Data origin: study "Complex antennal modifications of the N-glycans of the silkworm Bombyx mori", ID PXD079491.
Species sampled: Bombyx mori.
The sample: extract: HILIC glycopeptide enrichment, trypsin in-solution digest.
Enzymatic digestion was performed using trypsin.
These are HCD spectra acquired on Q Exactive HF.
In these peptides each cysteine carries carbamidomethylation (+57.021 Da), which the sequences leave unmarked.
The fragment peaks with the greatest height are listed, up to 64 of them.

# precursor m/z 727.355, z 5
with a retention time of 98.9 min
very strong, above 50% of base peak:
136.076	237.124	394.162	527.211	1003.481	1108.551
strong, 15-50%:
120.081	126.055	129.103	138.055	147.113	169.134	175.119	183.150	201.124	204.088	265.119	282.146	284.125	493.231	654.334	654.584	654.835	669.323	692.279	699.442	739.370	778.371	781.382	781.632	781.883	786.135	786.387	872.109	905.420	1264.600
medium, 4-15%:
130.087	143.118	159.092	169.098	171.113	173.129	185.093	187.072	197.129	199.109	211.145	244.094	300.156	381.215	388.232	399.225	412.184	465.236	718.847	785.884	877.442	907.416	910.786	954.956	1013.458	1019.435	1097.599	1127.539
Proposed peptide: TYEVPADQDPTTVPIPVAAEHHHSYVSSTDNVR, probability 0.90
Formula: C158H238N44O55
Theoretical neutral mass: 3631.7179 Da
Bond coverage: 14 of 32
Residues the ladder does not order: T1-Y2, P5-D9, P10-V13, P14-I15, A18-H22, S24-Y25, S27-D30, N31-V32
Interpreted peaks: 175.12 y(1), 388.23 y(3), 778.37 y(7), 877.44 y(8), 1127.54 y(10), 1264.60 y(11), 905.42 y(16)^2+, 954.96 y(17)^2+, 1003.48 y(18)^2+, 669.32 y(18)^3+, 1108.55 y(20)^2+, 739.37 y(20)^3+, 872.11 y(24)^3+, 265.12 b(2), 394.16 b(3), 493.23 b(4), 1019.44 b(9), 237.12 a(2), 465.24 a(4), 143.12 internal-VA-CO, 169.10 internal-PA, 169.13 internal-VP-CO, 171.11 internal-VA, 173.13 internal-TV-CO, 183.15 internal-PI-CO, 187.07 internal-AD, 197.13 internal-VP, 199.11 internal-PT, 201.12 internal-TV, 211.15 internal-PI, 244.09 internal-DQ, 282.15 internal-PTT-H2O, 284.13 internal-PAD, 300.16 internal-PTT, 399.23 internal-PTTV, 412.18 internal-HHH, 527.21 internal-PADQD, 136.08 imm. Y